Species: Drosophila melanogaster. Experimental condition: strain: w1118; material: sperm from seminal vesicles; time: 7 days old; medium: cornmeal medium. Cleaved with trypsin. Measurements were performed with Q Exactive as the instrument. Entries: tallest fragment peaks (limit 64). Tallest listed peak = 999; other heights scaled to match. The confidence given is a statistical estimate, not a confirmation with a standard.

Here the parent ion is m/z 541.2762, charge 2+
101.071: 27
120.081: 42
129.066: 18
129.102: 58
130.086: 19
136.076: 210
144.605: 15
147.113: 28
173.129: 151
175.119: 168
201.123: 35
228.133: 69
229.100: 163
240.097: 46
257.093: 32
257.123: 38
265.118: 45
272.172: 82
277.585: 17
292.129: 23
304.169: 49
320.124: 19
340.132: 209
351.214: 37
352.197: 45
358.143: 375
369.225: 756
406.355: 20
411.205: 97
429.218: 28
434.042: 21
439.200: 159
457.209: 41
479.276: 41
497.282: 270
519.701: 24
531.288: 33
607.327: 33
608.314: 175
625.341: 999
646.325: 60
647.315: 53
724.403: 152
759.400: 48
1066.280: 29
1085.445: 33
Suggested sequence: C(pyrocam)ITVQQPPR
Posterior probability: 0.75
Next best: none of these (0.25)
Precursor neutral mass: 1080.538 Da
Fragment ions: 101.071 -> imm Q | 173.129 -> int TV-28 | 175.119 -> y1 | 201.123 -> int TV | 228.133 -> int VQ | 229.100 -> a2 | 257.093 -> b2 | 257.123 -> int QQ | 272.172 -> y2 | 340.132 -> b3-18 | 351.214 -> y3-18 | 352.197 -> y3-17 | 358.143 -> b3 | 369.225 -> y3 | 429.218 -> a4 | 439.200 -> b4-18 | 457.209 -> b4 | 497.282 -> y4 | 608.314 -> y5-17 | 625.341 -> y5 | 724.403 -> y6